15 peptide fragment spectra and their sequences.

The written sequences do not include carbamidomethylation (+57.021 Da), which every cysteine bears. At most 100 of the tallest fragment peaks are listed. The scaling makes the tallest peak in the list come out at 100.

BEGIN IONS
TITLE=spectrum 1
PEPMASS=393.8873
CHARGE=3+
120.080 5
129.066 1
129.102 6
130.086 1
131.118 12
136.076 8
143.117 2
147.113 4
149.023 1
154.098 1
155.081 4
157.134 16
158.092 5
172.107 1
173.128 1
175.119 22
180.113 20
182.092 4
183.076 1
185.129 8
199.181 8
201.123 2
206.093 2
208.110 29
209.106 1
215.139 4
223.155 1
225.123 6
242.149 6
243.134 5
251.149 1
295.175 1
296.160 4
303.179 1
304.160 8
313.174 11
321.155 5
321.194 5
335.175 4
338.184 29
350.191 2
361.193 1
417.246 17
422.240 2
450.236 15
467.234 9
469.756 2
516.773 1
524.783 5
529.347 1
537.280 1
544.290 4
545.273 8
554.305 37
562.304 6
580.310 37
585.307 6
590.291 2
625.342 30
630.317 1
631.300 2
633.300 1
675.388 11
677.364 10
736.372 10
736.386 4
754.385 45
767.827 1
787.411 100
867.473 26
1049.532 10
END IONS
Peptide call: LQALEAHIER
Confidence: 0.99
Theoretical neutral mass: 1178.6408 Da; Cleavages seen: 8 of 9; Measured neutral mass: 1178.640 Da; Order taken from the database: L1-Q2
Fragment matches:
* 158.092 = y1-NH3
* 175.119 = y1
* 225.123 = b2-NH3
* 242.149 = b2
* 295.175 = b3-H2O
* 296.160 = b3-NH3
* 304.160 = y2
* 313.174 = y5++
* 417.246 = y3
* 469.756 = y8++
* 524.783 = y9-H2O++
* 537.280 = y4-NH3
* 554.305 = y4
* 625.342 = y5
* 736.372 = y6-H2O
* 754.385 = y6
* 867.473 = y7
* 1049.532 = y9-NH3

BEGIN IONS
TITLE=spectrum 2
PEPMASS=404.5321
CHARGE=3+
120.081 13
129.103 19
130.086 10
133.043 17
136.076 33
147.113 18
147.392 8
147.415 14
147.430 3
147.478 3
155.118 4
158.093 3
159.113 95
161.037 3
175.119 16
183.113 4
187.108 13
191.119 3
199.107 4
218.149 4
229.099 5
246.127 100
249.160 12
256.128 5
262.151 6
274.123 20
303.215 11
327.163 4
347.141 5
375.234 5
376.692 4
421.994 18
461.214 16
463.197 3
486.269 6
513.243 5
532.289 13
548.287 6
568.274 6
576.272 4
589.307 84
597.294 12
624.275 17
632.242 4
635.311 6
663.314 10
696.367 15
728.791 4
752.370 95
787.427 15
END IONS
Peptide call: SVCLYGGGDRK
Confidence: 0.99
Theoretical neutral mass: 1210.5765 Da; Cleavages seen: 7 of 10; Measured neutral mass: 1210.574 Da; Order taken from the database: S1-V2, G7-D9
Fragment matches:
* 129.103 = y1-H2O
* 130.086 = y1-NH3
* 133.043 = Imm-C(cam)
* 136.076 = Imm-Y
* 147.113 = y1
* 159.113 = a2
* 187.108 = b2
* 246.127 = int CL-CO
* 274.123 = int CL
* 303.215 = y2
* 347.141 = b3
* 376.692 = y7++
* 513.243 = y9++
* 532.289 = y5
* 589.307 = y6
* 752.370 = y7

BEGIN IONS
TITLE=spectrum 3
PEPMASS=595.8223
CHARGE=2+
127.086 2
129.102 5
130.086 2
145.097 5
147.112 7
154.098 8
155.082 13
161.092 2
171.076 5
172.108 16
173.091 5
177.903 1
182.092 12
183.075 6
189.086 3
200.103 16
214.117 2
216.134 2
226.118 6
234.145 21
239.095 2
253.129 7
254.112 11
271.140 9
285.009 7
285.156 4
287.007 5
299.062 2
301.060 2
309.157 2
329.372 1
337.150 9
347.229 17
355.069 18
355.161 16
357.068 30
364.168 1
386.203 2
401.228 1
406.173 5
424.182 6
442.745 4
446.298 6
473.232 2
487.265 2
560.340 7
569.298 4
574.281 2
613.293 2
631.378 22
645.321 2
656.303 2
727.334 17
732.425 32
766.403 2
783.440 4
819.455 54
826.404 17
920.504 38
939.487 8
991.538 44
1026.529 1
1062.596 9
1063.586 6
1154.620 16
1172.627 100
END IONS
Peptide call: QAATSTANVLSK
Confidence: 0.99
Theoretical neutral mass: 1189.6303 Da; Cleavages seen: 10 of 11; Measured neutral mass: 1189.630 Da; Order taken from the database: Q1-A2
Fragment matches:
* 129.102 = y1-H2O
* 130.086 = y1-NH3
* 145.097 = int AT-CO
* 147.112 = y1
* 155.082 = int AT-H2O
* 161.092 = int TS-CO
* 171.076 = int TS-H2O
* 172.108 = a2
* 173.091 = int AT
* 182.092 = b2-H2O
* 183.075 = b2-NH3
* 189.086 = int TS
* 200.103 = b2
* 214.117 = int NV
* 216.134 = y2-H2O
* 234.145 = y2
* 253.129 = b3-H2O
* 254.112 = b3-NH3
* 271.140 = b3
* 285.156 = int ANV
* 347.229 = y3
* 355.161 = b4-NH3
* 386.203 = int TANV
* 401.228 = y8-H2O++
* 446.298 = y4
* 487.265 = y10-H2O++
* 560.340 = y5
* 613.293 = b7-H2O
* 631.378 = y6
* 727.334 = b8-H2O
* 732.425 = y7
* 819.455 = y8
* 826.404 = b9-H2O
* 920.504 = y9
* 939.487 = b10-H2O
* 991.538 = y10
* 1026.529 = b11-H2O

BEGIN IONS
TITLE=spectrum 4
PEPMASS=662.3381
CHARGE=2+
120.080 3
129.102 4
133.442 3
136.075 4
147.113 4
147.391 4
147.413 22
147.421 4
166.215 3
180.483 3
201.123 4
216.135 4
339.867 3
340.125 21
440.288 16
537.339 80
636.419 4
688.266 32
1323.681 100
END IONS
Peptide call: (-17.03)-QNNYNAVPPPVK
Confidence: 0.90
Theoretical neutral mass: 1322.6619 Da; Cleavages seen: 5 of 11; Measured neutral mass: 1322.662 Da; Order taken from the database: Q1-N3, Y4-A6, P9-V11
Fragment matches:
* 129.102 = y1-H2O
* 136.075 = Imm-Y
* 147.113 = y1
* 340.125 = b3
* 440.288 = y4
* 537.339 = y5
* 688.266 = b6

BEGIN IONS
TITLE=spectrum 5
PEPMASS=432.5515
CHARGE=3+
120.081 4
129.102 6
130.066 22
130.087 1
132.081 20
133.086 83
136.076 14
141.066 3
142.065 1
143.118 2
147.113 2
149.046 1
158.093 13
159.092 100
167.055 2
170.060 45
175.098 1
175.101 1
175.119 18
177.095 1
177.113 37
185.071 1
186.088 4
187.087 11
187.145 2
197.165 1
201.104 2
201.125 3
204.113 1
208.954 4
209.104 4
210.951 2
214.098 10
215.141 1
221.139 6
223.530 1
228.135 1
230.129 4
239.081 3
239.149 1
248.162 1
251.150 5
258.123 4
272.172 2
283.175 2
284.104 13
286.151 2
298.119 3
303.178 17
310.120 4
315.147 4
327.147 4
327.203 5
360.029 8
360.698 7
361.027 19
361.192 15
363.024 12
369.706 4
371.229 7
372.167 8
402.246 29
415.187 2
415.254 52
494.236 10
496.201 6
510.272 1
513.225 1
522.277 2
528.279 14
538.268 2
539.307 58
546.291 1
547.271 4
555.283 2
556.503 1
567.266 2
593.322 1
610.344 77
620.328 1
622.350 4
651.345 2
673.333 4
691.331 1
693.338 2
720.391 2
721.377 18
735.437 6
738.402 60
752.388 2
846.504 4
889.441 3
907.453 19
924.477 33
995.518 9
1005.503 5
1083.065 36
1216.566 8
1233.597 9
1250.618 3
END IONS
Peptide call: WNAWQAHVQR
Confidence: 0.99
Theoretical neutral mass: 1294.6319 Da; Cleavages seen: 9 of 9; Measured neutral mass: 1294.633 Da; Order taken from the database: none
Fragment matches:
* 158.093 = y1-NH3
* 159.092 = Imm-W
* 175.119 = y1
* 186.088 = int NA
* 209.104 = int AH
* 228.135 = int VQ
* 230.129 = int AW-CO
* 258.123 = int AW
* 284.104 = b2-NH3
* 286.151 = y2-NH3
* 303.178 = y2
* 315.147 = int WQ
* 361.192 = y6-NH3++
* 369.706 = y6++
* 372.167 = b3
* 402.246 = y3
* 522.277 = y4-NH3
* 539.307 = y4
* 555.283 = y9++
* 593.322 = y5-NH3
* 610.344 = y5
* 721.377 = y6-NH3
* 738.402 = y6
* 907.453 = y7-NH3
* 924.477 = y7
* 995.518 = y8

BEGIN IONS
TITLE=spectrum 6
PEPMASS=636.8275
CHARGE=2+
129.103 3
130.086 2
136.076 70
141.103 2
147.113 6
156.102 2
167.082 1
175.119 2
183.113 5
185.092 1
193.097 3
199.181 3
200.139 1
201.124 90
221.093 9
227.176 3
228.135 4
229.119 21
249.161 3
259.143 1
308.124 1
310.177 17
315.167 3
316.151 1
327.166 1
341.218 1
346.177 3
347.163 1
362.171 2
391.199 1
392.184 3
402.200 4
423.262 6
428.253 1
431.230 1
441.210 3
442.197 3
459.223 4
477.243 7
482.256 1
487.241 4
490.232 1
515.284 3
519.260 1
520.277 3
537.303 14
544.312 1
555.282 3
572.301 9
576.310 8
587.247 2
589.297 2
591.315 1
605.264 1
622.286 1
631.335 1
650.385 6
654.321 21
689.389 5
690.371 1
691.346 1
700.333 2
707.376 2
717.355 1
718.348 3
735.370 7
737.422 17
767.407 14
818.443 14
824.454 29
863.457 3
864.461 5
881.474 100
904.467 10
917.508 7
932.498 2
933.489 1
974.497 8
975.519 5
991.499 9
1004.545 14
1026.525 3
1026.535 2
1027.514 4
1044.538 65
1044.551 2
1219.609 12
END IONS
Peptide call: DLYGSSLNIYK
Confidence: 0.99
Theoretical neutral mass: 1271.6398 Da; Cleavages seen: 9 of 10; Measured neutral mass: 1271.640 Da; Order taken from the database: D1-L2
Fragment matches:
* 129.103 = y1-H2O
* 130.086 = y1-NH3
* 136.076 = Imm-Y
* 147.113 = y1
* 193.097 = int YG-CO
* 200.139 = int LN-CO
* 201.124 = a2
* 221.093 = int YG
* 228.135 = int LN
* 229.119 = b2
* 308.124 = int YGS
* 310.177 = y2
* 315.167 = int SLN
* 341.218 = int LNI
* 391.199 = int NIY
* 392.184 = b3
* 402.200 = int SSLN
* 423.262 = y3
* 428.253 = int SLNI
* 520.277 = y4-NH3
* 537.303 = y4
* 650.385 = y5
* 718.348 = b7-H2O
* 737.422 = y6
* 824.454 = y7
* 863.457 = y8-H2O
* 881.474 = y8
* 1026.525 = y9-H2O
* 1027.514 = y9-NH3
* 1044.538 = y9

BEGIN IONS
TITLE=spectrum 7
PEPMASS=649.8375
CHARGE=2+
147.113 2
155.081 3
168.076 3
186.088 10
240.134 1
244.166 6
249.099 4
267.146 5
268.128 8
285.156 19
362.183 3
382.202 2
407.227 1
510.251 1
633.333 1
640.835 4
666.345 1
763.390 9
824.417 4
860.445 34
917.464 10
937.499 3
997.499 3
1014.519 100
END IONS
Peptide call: QGVPGPPGVMGFR
Confidence: 0.99
Theoretical neutral mass: 1297.6601 Da; Cleavages seen: 7 of 12; Measured neutral mass: 1297.660 Da; Order taken from the database: Q1-G2, G8-V9, M10-R13
Fragment matches:
* 155.081 = int PG
* 168.076 = b2-H2O
* 186.088 = b2
* 267.146 = b3-H2O
* 268.128 = b3-NH3
* 285.156 = b3
* 362.183 = y3-NH3
* 382.202 = b4
* 510.251 = y4
* 633.333 = b7
* 640.835 = parent-H2O++
* 666.345 = y6
* 763.390 = y7
* 860.445 = y8
* 917.464 = y9
* 997.499 = y10-NH3
* 1014.519 = y10

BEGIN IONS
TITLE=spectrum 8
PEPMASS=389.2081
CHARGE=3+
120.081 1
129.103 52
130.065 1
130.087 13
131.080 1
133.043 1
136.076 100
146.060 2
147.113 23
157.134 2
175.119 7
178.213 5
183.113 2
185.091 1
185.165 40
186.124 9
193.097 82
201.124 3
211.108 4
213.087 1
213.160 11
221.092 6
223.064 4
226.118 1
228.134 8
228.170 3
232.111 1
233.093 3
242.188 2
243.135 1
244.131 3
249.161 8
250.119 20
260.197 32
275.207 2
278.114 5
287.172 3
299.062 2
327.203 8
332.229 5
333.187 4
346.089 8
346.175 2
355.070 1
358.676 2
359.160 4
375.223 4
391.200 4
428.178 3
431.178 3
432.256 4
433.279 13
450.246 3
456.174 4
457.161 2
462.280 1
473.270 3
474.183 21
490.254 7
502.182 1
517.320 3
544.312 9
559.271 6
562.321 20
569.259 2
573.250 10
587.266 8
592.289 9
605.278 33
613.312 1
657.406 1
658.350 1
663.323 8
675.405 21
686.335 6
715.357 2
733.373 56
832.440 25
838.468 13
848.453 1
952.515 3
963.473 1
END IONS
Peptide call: GYIVKDDDIK
Confidence: 0.99
Theoretical neutral mass: 1164.6027 Da; Cleavages seen: 8 of 9; Measured neutral mass: 1164.602 Da; Order taken from the database: G1-Y2
Fragment matches:
* 129.103 = y1-H2O
* 130.087 = y1-NH3
* 136.076 = Imm-Y
* 147.113 = y1
* 185.165 = int IV-CO
* 193.097 = a2
* 213.160 = int IV
* 221.092 = b2
* 228.170 = int VK
* 242.188 = y2-H2O
* 244.131 = int KD
* 260.197 = y2
* 346.089 = int DDD
* 358.676 = y6-NH3++
* 375.223 = y3
* 473.270 = y8++
* 474.183 = int KDDD
* 490.254 = y4
* 544.312 = b5-NH3
* 587.266 = y5-H2O
* 605.278 = y5
* 658.350 = b6-H2O
* 715.357 = y6-H2O
* 733.373 = y6
* 832.440 = y7

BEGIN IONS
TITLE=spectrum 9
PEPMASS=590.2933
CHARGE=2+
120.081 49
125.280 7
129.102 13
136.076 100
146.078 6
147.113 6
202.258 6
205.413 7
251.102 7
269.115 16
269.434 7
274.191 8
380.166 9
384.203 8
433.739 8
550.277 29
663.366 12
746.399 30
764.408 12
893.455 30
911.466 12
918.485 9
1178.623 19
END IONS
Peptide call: GNHAAVLTFYS
Confidence: 0.99
Theoretical neutral mass: 1178.5720 Da; Cleavages seen: 5 of 10; Measured neutral mass: 1178.572 Da; Order taken from the database: G1-A4, A5-V6, Y10-S11
Fragment matches:
* 120.081 = Imm-F
* 136.076 = Imm-Y
* 251.102 = y2-H2O
* 269.115 = y2
* 380.166 = b4
* 550.277 = b6
* 663.366 = b7
* 746.399 = b8-H2O
* 764.408 = b8
* 893.455 = b9-H2O
* 911.466 = b9

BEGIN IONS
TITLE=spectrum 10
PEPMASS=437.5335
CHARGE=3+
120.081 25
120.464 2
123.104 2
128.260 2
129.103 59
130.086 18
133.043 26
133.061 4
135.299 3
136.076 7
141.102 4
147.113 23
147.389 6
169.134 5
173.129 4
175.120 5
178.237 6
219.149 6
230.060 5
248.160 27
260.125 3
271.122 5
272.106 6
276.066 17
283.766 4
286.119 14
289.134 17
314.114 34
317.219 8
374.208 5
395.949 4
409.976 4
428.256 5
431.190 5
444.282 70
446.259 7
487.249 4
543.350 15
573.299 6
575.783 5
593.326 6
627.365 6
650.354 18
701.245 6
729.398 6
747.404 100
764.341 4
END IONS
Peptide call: CDCKPGFEGLK
Confidence: 0.99
Theoretical neutral mass: 1309.5795 Da; Cleavages seen: 8 of 10; Measured neutral mass: 1309.579 Da; Order taken from the database: C3-K4, G9-L10
Fragment matches:
* 120.081 = Imm-F
* 129.103 = y1-H2O
* 130.086 = y1-NH3
* 133.043 = a1
* 147.113 = y1
* 276.066 = b2
* 289.134 = int CK
* 317.219 = y3
* 374.208 = y7++
* 428.256 = y4-H2O
* 431.190 = int PGFE
* 446.259 = y4
* 575.783 = y10++
* 593.326 = y5
* 650.354 = y6
* 701.245 = b6-NH3
* 729.398 = y7-H2O
* 747.404 = y7

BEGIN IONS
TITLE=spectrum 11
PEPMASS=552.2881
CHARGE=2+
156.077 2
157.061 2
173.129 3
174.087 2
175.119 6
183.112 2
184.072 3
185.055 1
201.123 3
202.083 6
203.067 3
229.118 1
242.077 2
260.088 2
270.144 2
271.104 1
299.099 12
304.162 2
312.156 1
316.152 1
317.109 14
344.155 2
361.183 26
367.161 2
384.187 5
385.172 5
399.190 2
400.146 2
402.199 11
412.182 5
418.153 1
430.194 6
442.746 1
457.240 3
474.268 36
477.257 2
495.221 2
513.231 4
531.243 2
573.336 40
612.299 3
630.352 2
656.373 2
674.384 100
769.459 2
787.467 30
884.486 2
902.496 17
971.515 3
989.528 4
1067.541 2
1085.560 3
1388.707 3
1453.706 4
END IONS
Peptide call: GGSDLTVLGER
Confidence: 0.99
Theoretical neutral mass: 1102.5619 Da; Cleavages seen: 9 of 10; Measured neutral mass: 1102.562 Da; Order taken from the database: none
Fragment matches:
* 173.129 = int TV-CO
* 174.087 = a3
* 175.119 = y1
* 183.112 = int TV-H2O
* 184.072 = b3-H2O
* 185.055 = int SD-H2O
* 201.123 = int TV
* 202.083 = b3
* 203.067 = int SD
* 229.118 = int DL
* 242.077 = int GSD-H2O
* 260.088 = int GSD
* 299.099 = b4-H2O
* 304.162 = y2
* 316.152 = int SDL
* 317.109 = b4
* 344.155 = y3-NH3
* 361.183 = y3
* 402.199 = a5
* 412.182 = b5-H2O
* 430.194 = b5
* 442.746 = y8-H2O++
* 457.240 = y4-NH3
* 474.268 = y4
* 513.231 = b6-H2O
* 531.243 = b6
* 573.336 = y5
* 612.299 = b7-H2O
* 656.373 = y6-H2O
* 674.384 = y6
* 769.459 = y7-H2O
* 787.467 = y7
* 884.486 = y8-H2O
* 902.496 = y8
* 971.515 = y9-H2O
* 989.528 = y9

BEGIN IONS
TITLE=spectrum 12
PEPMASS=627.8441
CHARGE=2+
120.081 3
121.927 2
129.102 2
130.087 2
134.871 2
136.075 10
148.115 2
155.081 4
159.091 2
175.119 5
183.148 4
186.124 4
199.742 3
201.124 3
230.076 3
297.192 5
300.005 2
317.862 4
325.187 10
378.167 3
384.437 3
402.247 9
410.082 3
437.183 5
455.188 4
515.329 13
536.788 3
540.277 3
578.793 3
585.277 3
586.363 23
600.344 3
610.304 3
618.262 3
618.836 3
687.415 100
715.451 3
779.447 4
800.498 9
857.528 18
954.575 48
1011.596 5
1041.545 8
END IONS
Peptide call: AGDGPGITALLNR
Confidence: 0.99
Theoretical neutral mass: 1253.6728 Da; Cleavages seen: 9 of 12; Measured neutral mass: 1253.674 Da; Order taken from the database: A1-D3, L11-N12
Fragment matches:
* 155.081 = int GP
* 175.119 = y1
* 230.076 = int GDG
* 325.187 = int GPGI
* 402.247 = y3
* 437.183 = b6-H2O
* 455.188 = b6
* 515.329 = y4
* 586.363 = y5
* 618.836 = parent-H2O++
* 687.415 = y6
* 800.498 = y7
* 857.528 = y8
* 954.575 = y9
* 1011.596 = y10

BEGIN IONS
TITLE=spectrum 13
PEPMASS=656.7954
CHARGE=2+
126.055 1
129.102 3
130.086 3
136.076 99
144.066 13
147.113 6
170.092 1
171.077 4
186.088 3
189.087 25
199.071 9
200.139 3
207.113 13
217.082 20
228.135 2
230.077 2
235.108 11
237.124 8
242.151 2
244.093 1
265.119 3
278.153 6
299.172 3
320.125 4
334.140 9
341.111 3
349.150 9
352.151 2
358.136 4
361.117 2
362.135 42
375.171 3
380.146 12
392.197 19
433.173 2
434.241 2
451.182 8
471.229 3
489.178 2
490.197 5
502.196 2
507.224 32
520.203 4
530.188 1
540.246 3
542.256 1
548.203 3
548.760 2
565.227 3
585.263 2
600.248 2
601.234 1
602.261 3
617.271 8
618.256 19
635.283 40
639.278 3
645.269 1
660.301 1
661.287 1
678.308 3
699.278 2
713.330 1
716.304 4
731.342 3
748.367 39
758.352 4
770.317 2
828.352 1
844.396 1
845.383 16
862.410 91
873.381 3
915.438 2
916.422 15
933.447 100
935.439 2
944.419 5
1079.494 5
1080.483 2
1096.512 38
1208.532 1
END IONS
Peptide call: DTYANLQDNMK
Confidence: 0.99
Theoretical neutral mass: 1311.5765 Da; Cleavages seen: 9 of 10; Measured neutral mass: 1311.576 Da; Order taken from the database: D1-T2
Fragment matches:
* 129.102 = y1-H2O
* 130.086 = y1-NH3
* 136.076 = Imm-Y
* 147.113 = y1
* 186.088 = int AN
* 189.087 = a2
* 199.071 = b2-H2O
* 200.139 = int NL-CO
* 207.113 = int YA-CO
* 217.082 = b2
* 228.135 = int NL
* 230.077 = int DN
* 235.108 = int YA
* 237.124 = int TY-CO
* 242.151 = int LQ
* 244.093 = int QD
* 265.119 = int TY
* 278.153 = y2
* 299.172 = int ANL
* 349.150 = int YAN
* 352.151 = a3
* 358.136 = int QDN
* 361.117 = int DNM
* 362.135 = b3-H2O
* 375.171 = y3-NH3
* 380.146 = b3
* 392.197 = y3
* 433.173 = b4-H2O
* 451.182 = b4
* 489.178 = int QDNM
* 490.197 = y4-NH3
* 507.224 = y4
* 540.246 = y9-NH3++
* 548.203 = b5-NH3
* 548.760 = y9++
* 565.227 = b5
* 617.271 = y5-H2O
* 618.256 = y5-NH3
* 635.283 = y5
* 660.301 = b6-H2O
* 661.287 = b6-NH3
* 678.308 = b6
* 731.342 = y6-NH3
* 748.367 = y6
* 844.396 = y7-H2O
* 845.383 = y7-NH3
* 862.410 = y7
* 915.438 = y8-H2O
* 916.422 = y8-NH3
* 933.447 = y8
* 1096.512 = y9

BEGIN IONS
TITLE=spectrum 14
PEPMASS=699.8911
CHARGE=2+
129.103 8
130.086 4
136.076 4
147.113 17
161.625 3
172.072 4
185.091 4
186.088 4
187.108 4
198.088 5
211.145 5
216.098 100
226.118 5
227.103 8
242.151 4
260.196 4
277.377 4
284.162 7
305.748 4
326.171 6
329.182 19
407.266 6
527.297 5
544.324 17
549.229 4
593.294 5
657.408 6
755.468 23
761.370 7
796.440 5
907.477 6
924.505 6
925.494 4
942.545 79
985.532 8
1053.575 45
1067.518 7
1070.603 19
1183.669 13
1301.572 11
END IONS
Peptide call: TNIQGLDIHFIK
Confidence: 0.99
Theoretical neutral mass: 1397.7667 Da; Cleavages seen: 8 of 11; Measured neutral mass: 1397.768 Da; Order taken from the database: T1-N2, G5-D7
Fragment matches:
* 129.103 = y1-H2O
* 130.086 = y1-NH3
* 147.113 = y1
* 186.088 = int QG
* 198.088 = b2-H2O
* 216.098 = b2
* 242.151 = int IQ
* 260.196 = y2
* 329.182 = b3
* 407.266 = y3
* 527.297 = y4-NH3
* 544.324 = y4
* 657.408 = y5
* 942.545 = y8
* 1053.575 = y9-NH3
* 1070.603 = y9

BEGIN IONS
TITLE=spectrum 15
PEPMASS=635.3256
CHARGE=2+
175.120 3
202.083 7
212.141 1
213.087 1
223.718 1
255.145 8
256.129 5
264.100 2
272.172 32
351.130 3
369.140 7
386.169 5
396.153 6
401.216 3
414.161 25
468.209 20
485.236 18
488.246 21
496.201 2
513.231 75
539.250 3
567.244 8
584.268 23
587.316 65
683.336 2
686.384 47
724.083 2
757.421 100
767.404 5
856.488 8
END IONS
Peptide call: (-17.03)-QTSNVAVVSEPR
Confidence: 0.99
Theoretical neutral mass: 1268.6361 Da; Cleavages seen: 9 of 11; Measured neutral mass: 1268.637 Da; Order taken from the database: Q1-T2, S3-N4
Fragment matches:
* 175.120 = y1
* 202.083 = int SN
* 213.087 = b2
* 255.145 = y2-NH3
* 272.172 = y2
* 386.169 = a4
* 396.153 = b4-H2O
* 401.216 = y3
* 414.161 = b4
* 485.236 = a5
* 488.246 = y4
* 496.201 = b5-NH3
* 513.231 = b5
* 567.244 = b6-NH3
* 584.268 = b6
* 587.316 = y5
* 683.336 = b7
* 686.384 = y6
* 757.421 = y7
* 856.488 = y8

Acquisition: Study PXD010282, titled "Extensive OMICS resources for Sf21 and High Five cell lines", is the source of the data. Species in the dataset: Spodoptera frugiperda and Trichoplusia ni. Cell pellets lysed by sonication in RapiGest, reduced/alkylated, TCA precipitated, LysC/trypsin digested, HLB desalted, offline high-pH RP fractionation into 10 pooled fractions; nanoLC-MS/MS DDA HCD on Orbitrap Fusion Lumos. The protein sample was treated with trypsin for digestion. The peak lists were processed by MaxQuant, which moves fragments of known charge to their 1+ m/z.